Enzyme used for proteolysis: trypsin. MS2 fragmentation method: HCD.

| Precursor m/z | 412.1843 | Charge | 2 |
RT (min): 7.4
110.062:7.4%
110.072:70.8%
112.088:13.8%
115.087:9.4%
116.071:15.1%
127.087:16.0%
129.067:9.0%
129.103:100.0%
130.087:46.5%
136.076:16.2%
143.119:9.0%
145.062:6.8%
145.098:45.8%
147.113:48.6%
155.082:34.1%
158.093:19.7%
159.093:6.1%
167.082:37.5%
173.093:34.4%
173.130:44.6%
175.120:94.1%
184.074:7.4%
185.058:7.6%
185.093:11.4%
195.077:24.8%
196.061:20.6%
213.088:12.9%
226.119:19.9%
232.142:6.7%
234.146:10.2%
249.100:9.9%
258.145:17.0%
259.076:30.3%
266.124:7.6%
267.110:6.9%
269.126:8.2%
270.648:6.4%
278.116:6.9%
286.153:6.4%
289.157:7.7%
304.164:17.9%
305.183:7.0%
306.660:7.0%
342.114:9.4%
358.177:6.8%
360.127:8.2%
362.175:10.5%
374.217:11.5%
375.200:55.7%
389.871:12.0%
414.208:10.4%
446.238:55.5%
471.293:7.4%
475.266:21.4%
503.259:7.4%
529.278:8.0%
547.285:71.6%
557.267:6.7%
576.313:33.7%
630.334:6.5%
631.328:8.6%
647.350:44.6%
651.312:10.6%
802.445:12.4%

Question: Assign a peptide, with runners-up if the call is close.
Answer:
1) EM[+15.9949]TAAER, confident

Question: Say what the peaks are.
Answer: 112.088 (imm. R-NH3) | 158.093 (y1-NH3) | 175.120 (y1) | 213.088 (b2-CH4SO) | 259.076 (b2-H2O) | 286.153 (y2-H2O) | 304.164 (y2) | 358.177 (y3-NH3) | 360.127 (b3-H2O) | 375.200 (y3) | 446.238 (y4) | 529.278 (y5-H2O) | 547.285 (y5)

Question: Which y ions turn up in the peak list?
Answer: y1, y2, y3, y4 and y5.

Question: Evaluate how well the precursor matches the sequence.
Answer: From the calculated m/z, 412.1844, an error of -0.1 ppm follows.

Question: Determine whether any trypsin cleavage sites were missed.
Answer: None were missed.

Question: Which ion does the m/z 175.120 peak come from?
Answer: The signal at m/z 175.120 corresponds to y1, namely the last residue (R), charge 1+.